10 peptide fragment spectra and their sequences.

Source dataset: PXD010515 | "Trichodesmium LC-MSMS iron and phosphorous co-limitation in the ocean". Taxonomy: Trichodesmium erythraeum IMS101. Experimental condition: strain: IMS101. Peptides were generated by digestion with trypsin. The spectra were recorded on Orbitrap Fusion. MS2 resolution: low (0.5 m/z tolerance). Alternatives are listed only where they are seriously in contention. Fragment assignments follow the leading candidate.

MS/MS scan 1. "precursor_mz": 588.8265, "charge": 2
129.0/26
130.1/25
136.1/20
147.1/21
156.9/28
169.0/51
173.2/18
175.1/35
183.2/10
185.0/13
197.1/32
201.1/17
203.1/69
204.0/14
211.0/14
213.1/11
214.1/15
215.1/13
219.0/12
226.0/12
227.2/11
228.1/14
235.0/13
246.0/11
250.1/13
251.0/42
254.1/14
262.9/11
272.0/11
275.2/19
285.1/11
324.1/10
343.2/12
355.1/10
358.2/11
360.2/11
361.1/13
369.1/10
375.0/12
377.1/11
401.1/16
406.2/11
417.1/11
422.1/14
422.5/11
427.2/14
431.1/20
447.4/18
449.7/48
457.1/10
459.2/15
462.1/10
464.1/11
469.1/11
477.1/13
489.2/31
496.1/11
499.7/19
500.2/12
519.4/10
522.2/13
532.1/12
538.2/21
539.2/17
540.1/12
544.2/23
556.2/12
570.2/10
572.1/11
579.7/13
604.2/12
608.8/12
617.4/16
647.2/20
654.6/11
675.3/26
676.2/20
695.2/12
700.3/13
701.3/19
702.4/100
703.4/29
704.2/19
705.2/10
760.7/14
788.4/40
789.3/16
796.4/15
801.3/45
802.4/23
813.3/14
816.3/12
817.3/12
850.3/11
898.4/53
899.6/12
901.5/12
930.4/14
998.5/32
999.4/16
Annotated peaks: y1 +K = 147.1; y2 +V = 246.0; y3 +N = 360.2; y4 +A = 431.1; y5 +L = 544.2; y7 +GT = 702.4; y8 +V = 801.3; y9 +P = 898.4; y9^2 = 449.7; b5 = 532.1; b8 +TLA = 817.3; y1-18 = 129.0; y2-18 = 228.1; b3-18 = 358.2; b4-18 = 457.1; a2 = 251.0; precursor-18^2 = 579.7; y7 iso1 = 703.4; y8 iso1 = 802.4; y9 iso1 = 899.6
Hits:
#1 FMPVGTLANVK [99%]
Formula: C54H89N13O14S
Theoretical neutral mass: 1175.6373 Da
Precursor error: +1.0 ppm
Residues whose order the peaks leave open: F1-M2

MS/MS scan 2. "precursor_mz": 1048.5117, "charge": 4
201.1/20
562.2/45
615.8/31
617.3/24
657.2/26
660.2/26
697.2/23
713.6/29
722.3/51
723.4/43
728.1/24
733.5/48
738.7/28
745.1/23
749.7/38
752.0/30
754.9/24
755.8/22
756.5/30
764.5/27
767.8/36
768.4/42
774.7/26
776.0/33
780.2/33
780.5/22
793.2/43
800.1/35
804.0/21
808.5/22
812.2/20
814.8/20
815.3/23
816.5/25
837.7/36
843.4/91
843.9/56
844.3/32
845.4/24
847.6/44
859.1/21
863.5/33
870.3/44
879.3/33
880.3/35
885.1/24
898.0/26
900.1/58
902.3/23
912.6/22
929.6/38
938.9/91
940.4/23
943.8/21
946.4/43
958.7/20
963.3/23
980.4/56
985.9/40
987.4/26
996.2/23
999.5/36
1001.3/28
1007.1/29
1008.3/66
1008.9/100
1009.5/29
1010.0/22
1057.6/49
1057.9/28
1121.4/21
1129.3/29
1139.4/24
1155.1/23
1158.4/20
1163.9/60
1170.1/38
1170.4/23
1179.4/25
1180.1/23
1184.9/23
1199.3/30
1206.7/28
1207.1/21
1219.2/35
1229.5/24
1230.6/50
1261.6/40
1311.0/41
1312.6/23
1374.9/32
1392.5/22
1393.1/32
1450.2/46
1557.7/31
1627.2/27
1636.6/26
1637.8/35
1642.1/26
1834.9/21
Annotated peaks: y5 = 780.2; y6 +V = 879.3; y7 +T = 980.4; y9 +YS = 1230.6; y9^2 = 615.8; y16^2 = 1007.1; y20^3 = 863.5; y21^2 +C(+57.02) = 1374.9
Hits:
#1 EILDGVLYQLQNGC(+57.02)NWC(+57.02)DLPKHLPPYSTVFWHYK [90%]
Formula: C195H280N48O52S2
Theoretical neutral mass: 4190.0183 Da
Precursor error: -0.1 ppm
Residues whose order the peaks leave open: E1-G13, N15-D18, L19-P25, Y26-S27, F30-K34

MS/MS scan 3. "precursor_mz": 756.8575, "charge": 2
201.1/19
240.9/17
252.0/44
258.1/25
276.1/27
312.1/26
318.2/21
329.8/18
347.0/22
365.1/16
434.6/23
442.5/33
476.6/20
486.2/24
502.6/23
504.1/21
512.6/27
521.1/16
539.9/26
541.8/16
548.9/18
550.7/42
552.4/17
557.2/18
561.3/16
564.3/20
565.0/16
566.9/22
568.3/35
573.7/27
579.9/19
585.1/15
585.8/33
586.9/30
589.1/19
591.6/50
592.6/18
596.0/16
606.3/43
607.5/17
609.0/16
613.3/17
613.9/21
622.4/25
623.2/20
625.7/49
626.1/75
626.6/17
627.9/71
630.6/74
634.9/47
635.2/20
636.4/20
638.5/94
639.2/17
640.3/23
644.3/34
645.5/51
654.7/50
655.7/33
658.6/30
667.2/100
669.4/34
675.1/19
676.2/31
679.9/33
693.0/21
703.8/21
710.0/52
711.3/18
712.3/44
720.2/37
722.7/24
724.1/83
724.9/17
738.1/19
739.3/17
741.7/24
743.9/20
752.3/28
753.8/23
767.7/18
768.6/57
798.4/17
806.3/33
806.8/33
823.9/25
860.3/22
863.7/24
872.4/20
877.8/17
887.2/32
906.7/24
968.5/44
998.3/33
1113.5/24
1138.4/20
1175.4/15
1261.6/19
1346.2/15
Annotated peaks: y2 +EK = 276.1; y10 = 1261.6; b2 +HN = 252.0; b3 +L = 365.1; b6 +NWS = 752.3; b9 +EQE = 1138.4; y2-18 = 258.1; y4-18 = 486.2
Hits:
#1 HNLNWSEQEVEK [90%]
Formula: C65H97N19O23
Theoretical neutral mass: 1511.7005 Da
Precursor error: -0.0 ppm
Residues whose order the peaks leave open: H1-N2, N4-S6, E7-E9, E11-K12

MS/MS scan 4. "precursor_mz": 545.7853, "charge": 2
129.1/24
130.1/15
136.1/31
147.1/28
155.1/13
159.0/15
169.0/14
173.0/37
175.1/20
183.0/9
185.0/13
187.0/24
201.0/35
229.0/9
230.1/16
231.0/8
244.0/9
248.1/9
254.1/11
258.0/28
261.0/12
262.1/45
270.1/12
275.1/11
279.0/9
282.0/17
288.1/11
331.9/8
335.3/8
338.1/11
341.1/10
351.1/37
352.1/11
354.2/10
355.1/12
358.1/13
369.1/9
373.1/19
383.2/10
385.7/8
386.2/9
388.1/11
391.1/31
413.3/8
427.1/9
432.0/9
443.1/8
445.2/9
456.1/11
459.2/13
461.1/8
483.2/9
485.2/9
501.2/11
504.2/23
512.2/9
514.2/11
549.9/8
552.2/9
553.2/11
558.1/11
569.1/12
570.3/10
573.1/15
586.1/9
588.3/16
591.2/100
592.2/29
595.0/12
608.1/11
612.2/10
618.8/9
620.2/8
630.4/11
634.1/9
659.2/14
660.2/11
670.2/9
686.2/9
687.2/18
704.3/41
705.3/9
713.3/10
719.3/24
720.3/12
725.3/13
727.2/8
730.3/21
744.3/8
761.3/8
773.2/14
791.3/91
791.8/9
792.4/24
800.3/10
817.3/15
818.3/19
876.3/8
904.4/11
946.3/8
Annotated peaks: y1 +K = 147.1; y2 +D = 262.1; y3 +E = 391.1; y4 +L = 504.2; y5 +S = 591.2; y6 +L = 704.3; y7 +S = 791.3; y8 +L = 904.4; b2 +EG = 187.0; y2-18 = 244.0; y3-18 = 373.1; b2-18 = 169.0; b4-18 = 369.1; a2 = 159.0; y5 iso1 = 592.2; y6 iso1 = 705.3
Hits:
#1 EGLSLSLEDK [99%]
Formula: C46H79N11O19
Theoretical neutral mass: 1089.5554 Da
Precursor error: +0.6 ppm
Residues whose order the peaks leave open: E1-G2

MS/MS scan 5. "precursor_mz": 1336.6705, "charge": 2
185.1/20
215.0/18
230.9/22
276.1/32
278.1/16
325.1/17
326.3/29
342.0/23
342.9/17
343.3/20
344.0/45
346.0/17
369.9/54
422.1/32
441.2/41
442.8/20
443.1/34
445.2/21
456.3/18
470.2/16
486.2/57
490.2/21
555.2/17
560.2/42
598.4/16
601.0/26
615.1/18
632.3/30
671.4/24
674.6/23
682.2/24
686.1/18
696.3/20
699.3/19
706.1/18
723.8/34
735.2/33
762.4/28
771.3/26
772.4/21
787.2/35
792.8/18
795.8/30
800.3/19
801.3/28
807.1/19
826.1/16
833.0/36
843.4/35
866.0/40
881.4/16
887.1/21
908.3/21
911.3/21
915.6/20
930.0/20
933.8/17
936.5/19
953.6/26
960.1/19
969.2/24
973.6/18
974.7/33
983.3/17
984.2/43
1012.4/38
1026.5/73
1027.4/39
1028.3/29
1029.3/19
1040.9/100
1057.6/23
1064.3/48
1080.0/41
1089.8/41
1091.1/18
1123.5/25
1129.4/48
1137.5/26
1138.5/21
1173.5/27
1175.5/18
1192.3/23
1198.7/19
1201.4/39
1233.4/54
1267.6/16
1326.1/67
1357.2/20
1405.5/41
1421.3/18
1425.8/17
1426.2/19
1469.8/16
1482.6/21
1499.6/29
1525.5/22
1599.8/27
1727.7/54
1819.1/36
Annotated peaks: y2 +TR = 276.1; y4 +PI = 486.2; y5 +E = 615.1; y7 +AN = 800.3; y9 +PE = 1026.5; y10 +F = 1173.5; b3 +LID = 342.0; b4 +V = 441.2; b14 = 1499.6; y8-18 = 911.3; b9-17 = 1012.4; b14-17 = 1482.6; y9 iso1 = 1027.4
Hits:
#1 LIDVQVFVDQNGNGFPEANEPITR [90%]
Formula: C118H182N32O39
Theoretical neutral mass: 2671.3242 Da
Precursor error: +0.8 ppm
Residues whose order the peaks leave open: L1-D3, Q5-G14, P16-E17, A18-N19, P21-I22, T23-R24

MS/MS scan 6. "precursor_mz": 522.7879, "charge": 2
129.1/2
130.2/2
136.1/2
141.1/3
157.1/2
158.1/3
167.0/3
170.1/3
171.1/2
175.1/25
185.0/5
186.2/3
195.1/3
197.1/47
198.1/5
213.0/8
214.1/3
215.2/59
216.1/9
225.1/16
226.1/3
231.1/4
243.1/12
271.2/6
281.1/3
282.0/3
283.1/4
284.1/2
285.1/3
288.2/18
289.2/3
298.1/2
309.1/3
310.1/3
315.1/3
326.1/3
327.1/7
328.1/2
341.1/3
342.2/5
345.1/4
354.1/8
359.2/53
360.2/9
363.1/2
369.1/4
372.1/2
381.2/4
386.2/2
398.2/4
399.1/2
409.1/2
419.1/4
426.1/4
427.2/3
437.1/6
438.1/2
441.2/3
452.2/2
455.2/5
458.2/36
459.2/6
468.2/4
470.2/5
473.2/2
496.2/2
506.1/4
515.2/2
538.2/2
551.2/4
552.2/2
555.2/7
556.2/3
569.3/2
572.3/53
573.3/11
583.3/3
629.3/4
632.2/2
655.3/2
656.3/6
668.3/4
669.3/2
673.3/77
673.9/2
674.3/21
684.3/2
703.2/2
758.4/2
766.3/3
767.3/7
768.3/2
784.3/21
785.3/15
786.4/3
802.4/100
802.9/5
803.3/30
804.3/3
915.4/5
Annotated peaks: y1 +R = 175.1; y2 +L = 288.2; y3 +A = 359.2; y4 +V = 458.2; y5 +N = 572.3; y6 +T = 673.3; y7 +E = 802.4; y8 +L = 915.4; b2 +EL = 243.1; b3 +E = 372.1; b4 +T = 473.2; y1-18 = 157.1; y1-17 = 158.1; y2-17 = 271.2; y3-17 = 342.2; y4-17 = 441.2; y6-17 = 656.3; y7-18 = 784.3; b2-18 = 225.1; b3-18 = 354.1; b4-18 = 455.2; b6-18 = 668.3; a2 = 215.2; y3 iso1 = 360.2; y4 iso1 = 459.2; y5 iso1 = 573.3
Hits:
#1 ELETNVALR [99%]
Formula: C44H77N13O16
Theoretical neutral mass: 1043.5611 Da
Precursor error: +0.1 ppm
Residues whose order the peaks leave open: none

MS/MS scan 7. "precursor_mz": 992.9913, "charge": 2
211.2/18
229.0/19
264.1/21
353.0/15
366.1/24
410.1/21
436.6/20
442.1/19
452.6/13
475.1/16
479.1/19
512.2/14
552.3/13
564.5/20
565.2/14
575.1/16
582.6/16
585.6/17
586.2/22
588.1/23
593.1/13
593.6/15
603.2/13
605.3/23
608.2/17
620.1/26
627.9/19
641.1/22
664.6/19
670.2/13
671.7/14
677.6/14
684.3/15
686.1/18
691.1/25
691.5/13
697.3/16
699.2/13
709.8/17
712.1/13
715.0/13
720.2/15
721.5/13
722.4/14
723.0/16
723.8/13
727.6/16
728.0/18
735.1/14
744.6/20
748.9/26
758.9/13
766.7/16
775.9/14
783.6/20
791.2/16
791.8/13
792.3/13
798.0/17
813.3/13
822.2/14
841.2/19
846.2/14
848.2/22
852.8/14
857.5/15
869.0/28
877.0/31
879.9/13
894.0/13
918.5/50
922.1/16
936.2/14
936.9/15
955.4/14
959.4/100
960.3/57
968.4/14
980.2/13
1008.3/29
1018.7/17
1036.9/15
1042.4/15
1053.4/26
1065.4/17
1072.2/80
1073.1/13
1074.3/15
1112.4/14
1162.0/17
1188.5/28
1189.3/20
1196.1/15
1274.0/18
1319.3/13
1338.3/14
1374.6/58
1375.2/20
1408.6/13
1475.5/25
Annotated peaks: y5 = 475.1; y6 +Q = 603.2; y10 = 959.4; y12 +ND = 1188.5; y13 +W = 1374.6; y14 +T = 1475.5; b2 +VE = 229.0; y10 iso1 = 960.3; y12 iso1 = 1189.3
Hits:
#1 VEPLATWNDPTSAQAGATR [90%]
Formula: C85H133N25O30
Theoretical neutral mass: 1983.9650 Da
Precursor error: +1.5 ppm
Residues whose order the peaks leave open: V1-E2, P3-A5, N8-D9, P10-A13, A15-R19

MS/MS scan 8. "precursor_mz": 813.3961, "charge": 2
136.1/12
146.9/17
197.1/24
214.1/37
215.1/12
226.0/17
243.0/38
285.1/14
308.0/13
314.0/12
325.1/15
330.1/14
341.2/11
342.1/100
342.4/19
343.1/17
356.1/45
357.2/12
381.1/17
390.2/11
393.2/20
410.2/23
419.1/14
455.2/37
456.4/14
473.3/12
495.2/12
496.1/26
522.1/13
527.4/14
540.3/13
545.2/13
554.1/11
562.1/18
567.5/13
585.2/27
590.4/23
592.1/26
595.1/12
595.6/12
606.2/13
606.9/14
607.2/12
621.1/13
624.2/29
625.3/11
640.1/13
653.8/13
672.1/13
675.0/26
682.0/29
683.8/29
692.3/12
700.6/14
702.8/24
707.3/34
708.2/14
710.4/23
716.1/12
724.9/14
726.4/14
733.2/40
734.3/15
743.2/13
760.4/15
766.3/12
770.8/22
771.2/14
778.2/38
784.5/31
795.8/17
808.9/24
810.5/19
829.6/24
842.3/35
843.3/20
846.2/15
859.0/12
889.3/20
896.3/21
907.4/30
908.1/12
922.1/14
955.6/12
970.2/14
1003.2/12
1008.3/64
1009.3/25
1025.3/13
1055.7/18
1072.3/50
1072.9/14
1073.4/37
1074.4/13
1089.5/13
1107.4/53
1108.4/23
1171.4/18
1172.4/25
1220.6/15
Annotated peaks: y1 +K = 146.9; y3 +AY = 381.1; y4 +D = 496.1; y5 +Q = 624.2; y6 +M(+15.99) = 771.2; y7 +A = 842.3; y9 +TE = 1072.3; y10 +V = 1171.4; y12^2 +QL = 707.3; b2 +VN = 214.1; b3 +Q = 342.1; b4 +L = 455.2; b5 +V = 554.1; y5-18 = 606.2; b2-17 = 197.1; b3-17 = 325.1; b7-18 = 766.3; a3 = 314.0; Imm-Y = 136.1; y5 iso1 = 625.3; y7 iso1 = 843.3
Hits:
#1 VNQLVTEAM(+15.99)QDAYK [99%]
Formula: C69H112N18O25S
Theoretical neutral mass: 1624.7767 Da
Precursor error: +0.6 ppm
Residues whose order the peaks leave open: V1-N2, T6-E7, A12-Y13

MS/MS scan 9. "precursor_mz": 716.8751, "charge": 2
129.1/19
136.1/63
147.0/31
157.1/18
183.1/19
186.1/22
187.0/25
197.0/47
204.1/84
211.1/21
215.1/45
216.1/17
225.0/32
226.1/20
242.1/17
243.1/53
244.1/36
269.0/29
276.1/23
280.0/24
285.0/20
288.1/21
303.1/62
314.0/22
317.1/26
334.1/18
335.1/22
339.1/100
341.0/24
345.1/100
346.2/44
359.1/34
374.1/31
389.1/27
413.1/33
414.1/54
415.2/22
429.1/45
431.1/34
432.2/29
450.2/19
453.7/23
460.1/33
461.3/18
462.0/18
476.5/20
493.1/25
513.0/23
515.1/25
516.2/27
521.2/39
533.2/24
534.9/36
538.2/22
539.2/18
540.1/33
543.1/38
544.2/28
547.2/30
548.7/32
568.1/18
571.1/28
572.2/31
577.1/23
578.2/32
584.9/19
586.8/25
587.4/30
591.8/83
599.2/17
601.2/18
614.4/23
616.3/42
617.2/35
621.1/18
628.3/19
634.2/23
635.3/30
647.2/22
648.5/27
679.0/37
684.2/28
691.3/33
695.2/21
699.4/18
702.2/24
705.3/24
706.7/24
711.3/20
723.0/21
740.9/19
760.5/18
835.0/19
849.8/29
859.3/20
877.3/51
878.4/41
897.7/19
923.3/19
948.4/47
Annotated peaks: y1 +K = 147.0; y2 +G = 204.1; y3 +V = 303.1; y4 +Q = 431.1; y6 +FI = 691.3; y8 +GE = 877.3; y9 +A = 948.4; b2 +EL = 243.1; y2-18 = 186.1; y2-17 = 187.0; y4-18 = 413.1; b2-18 = 225.0; b3-18 = 339.1; b5-18 = 538.2; a2 = 215.1
Hits:
#1 ELNQAGEFIQVGK [99%]
Formula: C63H101N17O21
Theoretical neutral mass: 1431.7358 Da
Precursor error: -0.1 ppm
Residues whose order the peaks leave open: E1-L2, N3-Q4, G6-E7, F8-I9

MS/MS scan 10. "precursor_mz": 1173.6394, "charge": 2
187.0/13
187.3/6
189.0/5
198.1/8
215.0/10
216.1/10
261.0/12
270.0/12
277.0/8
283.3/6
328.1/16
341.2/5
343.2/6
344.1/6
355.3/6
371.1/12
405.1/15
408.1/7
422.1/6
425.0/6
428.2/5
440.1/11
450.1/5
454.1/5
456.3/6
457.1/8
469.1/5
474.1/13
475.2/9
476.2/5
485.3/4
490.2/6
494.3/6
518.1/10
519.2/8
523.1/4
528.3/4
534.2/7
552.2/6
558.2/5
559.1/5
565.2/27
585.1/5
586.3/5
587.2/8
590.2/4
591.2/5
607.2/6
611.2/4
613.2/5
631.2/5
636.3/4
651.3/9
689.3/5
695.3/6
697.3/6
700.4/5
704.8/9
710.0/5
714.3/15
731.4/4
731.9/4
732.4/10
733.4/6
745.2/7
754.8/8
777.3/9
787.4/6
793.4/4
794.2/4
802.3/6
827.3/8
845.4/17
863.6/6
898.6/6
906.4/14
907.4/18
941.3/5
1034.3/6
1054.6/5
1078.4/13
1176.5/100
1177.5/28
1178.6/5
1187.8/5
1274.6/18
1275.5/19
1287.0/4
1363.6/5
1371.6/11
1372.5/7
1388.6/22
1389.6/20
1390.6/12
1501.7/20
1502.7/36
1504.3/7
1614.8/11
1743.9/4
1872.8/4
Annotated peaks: y4 = 494.3; y5 +A = 565.2; y7 +VE = 793.4; y8 +I = 906.4; y10 +GD = 1078.4; y12 +VP = 1274.6; y13 +N = 1388.6; y14 +I = 1501.7; y15 +I = 1614.8; b2 +TL = 215.0; b3 +I = 328.1; b4 +F = 475.2; b6 +EQ = 732.4; b7 +I = 845.4; y13-17 = 1371.6; b2-17 = 198.1; b4-18 = 457.1; b5-18 = 586.3; b5-17 = 587.2; b6-18 = 714.3; b9-18 = 1054.6; a2 = 187.0; b6 iso1 = 733.4; y13-17 iso1 = 1372.5; y13 iso1 = 1389.6
Hits:
#1 TLIFEQIINVPGDIVEAGVYR [90%]
#2 TLIFEQIINPVGDIVEAGVYR [10%]
Formula: C108H172N26O32
Theoretical neutral mass: 2345.2631 Da
Precursor error: +0.5 ppm
Residues whose order the peaks leave open: T1-L2, E5-Q6, V10-P11, G12-D13, V15-E16, G18-R21